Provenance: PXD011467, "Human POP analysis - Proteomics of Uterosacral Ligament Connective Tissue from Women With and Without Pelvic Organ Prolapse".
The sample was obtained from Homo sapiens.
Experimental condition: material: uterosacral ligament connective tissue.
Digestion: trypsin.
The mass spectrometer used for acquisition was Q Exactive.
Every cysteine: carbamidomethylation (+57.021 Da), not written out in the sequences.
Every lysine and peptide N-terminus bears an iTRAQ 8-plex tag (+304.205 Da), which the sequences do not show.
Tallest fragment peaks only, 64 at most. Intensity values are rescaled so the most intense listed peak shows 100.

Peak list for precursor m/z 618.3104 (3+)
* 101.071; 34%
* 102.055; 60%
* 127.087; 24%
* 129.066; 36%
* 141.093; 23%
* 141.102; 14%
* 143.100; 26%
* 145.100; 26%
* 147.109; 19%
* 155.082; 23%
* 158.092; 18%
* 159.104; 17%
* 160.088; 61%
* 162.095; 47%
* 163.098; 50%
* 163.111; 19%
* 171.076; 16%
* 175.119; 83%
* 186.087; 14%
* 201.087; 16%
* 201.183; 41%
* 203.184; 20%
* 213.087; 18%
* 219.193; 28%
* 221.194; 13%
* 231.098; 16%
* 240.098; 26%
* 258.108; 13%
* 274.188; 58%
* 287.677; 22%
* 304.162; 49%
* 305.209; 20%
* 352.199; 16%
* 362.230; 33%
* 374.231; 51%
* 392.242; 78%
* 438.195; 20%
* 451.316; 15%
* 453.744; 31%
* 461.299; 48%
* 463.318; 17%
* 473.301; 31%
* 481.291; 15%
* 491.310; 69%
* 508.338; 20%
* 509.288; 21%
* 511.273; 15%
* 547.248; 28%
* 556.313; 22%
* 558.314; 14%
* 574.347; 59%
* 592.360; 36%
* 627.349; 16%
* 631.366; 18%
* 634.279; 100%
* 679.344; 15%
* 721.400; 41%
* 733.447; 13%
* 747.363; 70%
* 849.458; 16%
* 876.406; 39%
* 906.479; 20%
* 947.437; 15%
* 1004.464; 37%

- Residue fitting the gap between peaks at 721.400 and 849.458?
  The gap equals 128.058 and corresponds to glutamine (Q), which has a residue mass of 128.059.

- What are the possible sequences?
  SVTEQGAELSNEER (0.99)

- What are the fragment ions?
  175.12 -> y1 +R, 304.16 -> y2 +E, 547.25 -> y4 +NE, 634.28 -> y5 +S, 747.36 -> y6 +L, 876.41 -> y7 +E, 947.44 -> y8 +A, 1004.46 -> y9 +G, 392.24 -> b1 +S, 491.31 -> b2 +V, 592.36 -> b3 +T, 721.40 -> b4 +E, 849.46 -> b5 +Q, 906.48 -> b6 +G, 158.09 -> y1-NH3, 473.30 -> b2-H2O, 574.35 -> b3-H2O, 463.32 -> a2, 129.07 -> internal GA, 186.09 -> internal QG, 201.09 -> internal AE, 213.09 -> internal TE-H2O, 231.10 -> internal TE, 240.10 -> internal EQ-H2O, 258.11 -> internal EQ, 101.07 -> imm Q, 102.06 -> imm E

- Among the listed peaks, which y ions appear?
  y1, y2, y4, y5, y6, y7, y8 and y9.

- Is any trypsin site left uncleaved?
  Missed cleavages: none.